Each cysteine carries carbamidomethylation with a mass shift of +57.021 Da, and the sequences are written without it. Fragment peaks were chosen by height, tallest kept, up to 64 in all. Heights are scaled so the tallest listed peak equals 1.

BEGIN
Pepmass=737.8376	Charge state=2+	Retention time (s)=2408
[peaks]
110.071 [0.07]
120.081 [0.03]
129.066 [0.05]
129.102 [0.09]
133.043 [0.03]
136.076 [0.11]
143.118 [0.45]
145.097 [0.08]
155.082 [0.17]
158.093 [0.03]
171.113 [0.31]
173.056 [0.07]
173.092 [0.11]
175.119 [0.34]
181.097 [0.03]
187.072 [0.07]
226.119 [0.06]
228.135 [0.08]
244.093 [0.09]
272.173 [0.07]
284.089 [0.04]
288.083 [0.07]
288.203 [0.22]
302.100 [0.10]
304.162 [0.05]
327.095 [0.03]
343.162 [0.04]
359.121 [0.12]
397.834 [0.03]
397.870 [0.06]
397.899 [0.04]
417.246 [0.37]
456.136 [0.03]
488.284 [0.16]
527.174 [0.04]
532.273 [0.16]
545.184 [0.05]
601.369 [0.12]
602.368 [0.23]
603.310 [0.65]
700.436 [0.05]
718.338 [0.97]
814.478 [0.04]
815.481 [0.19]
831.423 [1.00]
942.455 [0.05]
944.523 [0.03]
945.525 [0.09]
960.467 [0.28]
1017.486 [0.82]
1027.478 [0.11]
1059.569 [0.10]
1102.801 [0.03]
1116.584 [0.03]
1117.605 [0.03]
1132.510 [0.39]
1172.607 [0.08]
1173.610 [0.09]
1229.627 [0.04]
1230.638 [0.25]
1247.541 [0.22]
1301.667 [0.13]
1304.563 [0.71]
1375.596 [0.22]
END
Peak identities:
mz,ion
175.12,y1
288.20,y2
417.25,y3
532.27,y4
603.31,y5
718.34,y6
831.42,y7
960.47,y8
1017.49,y9
1132.51,y10
1247.54,y11
1304.56,y12
1375.60,y13
171.11,b2
228.14,b3
343.16,b4
158.09,y1-NH3
942.46,y8-H2O
143.12,a2
129.07,internal-AG
173.06,internal-GD
187.07,internal-GE
244.09,internal-AGD
284.09,internal-DGE-H2O
288.08,internal-GDD
302.10,internal-DGE
359.12,internal-AGDD
First choice: VAGDDGEIDADELR [very strong, 99%]
Molecular formula: C59H95N17O27
Theoretical neutral mass: 1473.6583 Da
Mass error: +1.6 ppm
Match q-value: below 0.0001
Measured neutral mass: 1473.661 Da
Probable second peptide in the scan: ATAGGGNENVLALER, 2+, precursor 736.38. Ions: b2 173.09, y2 304.16, y4 488.28, y5 601.37, y6 700.44, y7 814.48

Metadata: Sample origin: Schistosoma mansoni. Conditions of this sample: material: esophageal fragment; time: adult, 45 days after mouse infection. The sample was digested using trypsin.